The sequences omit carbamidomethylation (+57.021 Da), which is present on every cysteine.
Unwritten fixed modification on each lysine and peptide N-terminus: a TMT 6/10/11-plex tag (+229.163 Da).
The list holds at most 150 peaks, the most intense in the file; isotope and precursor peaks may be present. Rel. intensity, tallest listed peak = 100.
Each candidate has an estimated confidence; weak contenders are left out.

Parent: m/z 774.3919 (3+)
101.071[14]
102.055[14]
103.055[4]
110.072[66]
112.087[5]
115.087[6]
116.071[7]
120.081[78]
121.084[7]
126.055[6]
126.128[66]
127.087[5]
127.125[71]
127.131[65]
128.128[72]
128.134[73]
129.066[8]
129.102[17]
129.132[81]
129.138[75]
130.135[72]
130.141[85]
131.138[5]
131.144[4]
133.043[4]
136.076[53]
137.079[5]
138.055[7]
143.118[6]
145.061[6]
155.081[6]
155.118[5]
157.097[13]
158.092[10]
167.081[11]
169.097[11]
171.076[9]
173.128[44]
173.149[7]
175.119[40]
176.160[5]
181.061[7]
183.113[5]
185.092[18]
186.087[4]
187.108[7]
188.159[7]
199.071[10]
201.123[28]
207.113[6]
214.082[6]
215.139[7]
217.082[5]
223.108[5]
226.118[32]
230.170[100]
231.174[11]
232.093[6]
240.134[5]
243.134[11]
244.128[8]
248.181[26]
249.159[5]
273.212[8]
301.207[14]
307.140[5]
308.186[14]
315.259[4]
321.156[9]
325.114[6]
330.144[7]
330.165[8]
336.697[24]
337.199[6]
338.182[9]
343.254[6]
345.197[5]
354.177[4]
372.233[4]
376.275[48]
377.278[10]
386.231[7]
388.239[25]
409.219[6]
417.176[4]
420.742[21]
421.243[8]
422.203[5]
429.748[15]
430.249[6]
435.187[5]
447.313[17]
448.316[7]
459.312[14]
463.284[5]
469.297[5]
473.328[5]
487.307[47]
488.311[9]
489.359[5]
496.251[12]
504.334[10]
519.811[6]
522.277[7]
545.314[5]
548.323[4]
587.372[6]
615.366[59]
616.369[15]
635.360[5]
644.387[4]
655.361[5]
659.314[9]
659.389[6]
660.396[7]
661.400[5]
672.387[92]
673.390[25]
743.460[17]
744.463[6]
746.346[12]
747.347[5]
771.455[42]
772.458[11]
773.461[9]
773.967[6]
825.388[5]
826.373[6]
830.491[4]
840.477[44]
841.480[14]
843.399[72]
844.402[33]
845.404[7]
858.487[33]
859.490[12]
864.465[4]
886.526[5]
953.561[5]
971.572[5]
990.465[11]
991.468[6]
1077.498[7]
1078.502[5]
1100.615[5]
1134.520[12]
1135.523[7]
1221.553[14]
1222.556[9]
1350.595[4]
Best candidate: ASVQGVSLESGSFPSYSAYR
Conf.: high
Modifications: only the fixed ones
Monoisotopic mass: 2320.1538 Da
Precursor mass error: +0.0 ppm
Intensity explained: 79%
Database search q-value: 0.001
Specificity: one end was not made by the enzyme
Fragment matches: 175.119 = y1, 338.182 = y2, 409.219 = y3, 496.251 = y4, 659.314 = y5, 746.346 = y6, 843.399 = y7, 422.203 = y7^2, 990.465 = y8, 1077.498 = y9, 1134.520 = y10, 1221.553 = y11, 1350.595 = y12, 825.388 = y15^2, 301.207 = b1, 388.239 = b2, 487.307 = b3, 615.366 = b4, 672.387 = b5, 771.455 = b6, 858.487 = b7, 971.572 = b8, 1100.615 = b9, 158.092 = y1-NH3, 321.156 = y2-NH3, 826.373 = y7-NH3, 469.297 = b3-H2O, 655.361 = b5-NH3, 840.477 = b7-H2O, 953.561 = b8-H2O, 273.212 = a1, 459.312 = a3, 587.372 = a4, 743.460 = a6, 830.491 = a7, 129.102 = internal GV-CO, 145.061 = internal SG, 157.097 = internal GV, 167.081 = internal PS-H2O, 169.097 = internal SV-H2O, 173.128 = internal SL-CO, 183.113 = internal SL-H2O, 185.092 = internal PS, 186.087 = internal QG, 187.108 = internal SV, 199.071 = internal ES-H2O, 201.123 = internal SL, 214.082 = internal SGS-H2O, 215.139 = internal LE-CO, 217.082 = internal ES, 226.118 = internal GVS-H2O, 232.093 = internal SGS, 243.134 = internal LE, 244.128 = internal GVS, 330.165 = internal SLE, 435.187 = internal PSYS, 101.071 = immonium Q, 102.055 = immonium E, 112.087 = immonium R-NH3, 120.081 = immonium F, 136.076 = immonium Y, 230.170 = tag ion, 126.128 = tag reporter, 127.125 = tag reporter, 127.131 = tag reporter, 128.128 = tag reporter, 128.134 = tag reporter, 129.132 = tag reporter, 129.138 = tag reporter, 130.135 = tag reporter, 130.141 = tag reporter, 131.138 = tag reporter, 131.144 = tag reporter, 121.084 = immonium F iso1, 137.079 = immonium Y iso1, 231.174 = tag ion iso1, 488.311 = b3 iso1, 616.369 = b4 iso1, 673.390 = b5 iso1, 744.463 = a6 iso1, 747.347 = y6 iso1, 772.458 = b6 iso1, 773.461 = b6 iso2, 841.480 = b7-H2O iso1, 844.402 = y7 iso1, 845.404 = y7 iso2, 859.490 = b7 iso1, 991.468 = y8 iso1, 1078.502 = y9 iso1, 1135.523 = y10 iso1, 1222.556 = y11 iso1

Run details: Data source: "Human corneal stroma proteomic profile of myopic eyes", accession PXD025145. Source organism: Homo sapiens. The proteins underwent trypsin digestion. Fragmentation was carried out by HCD, with Q Exactive as the instrument.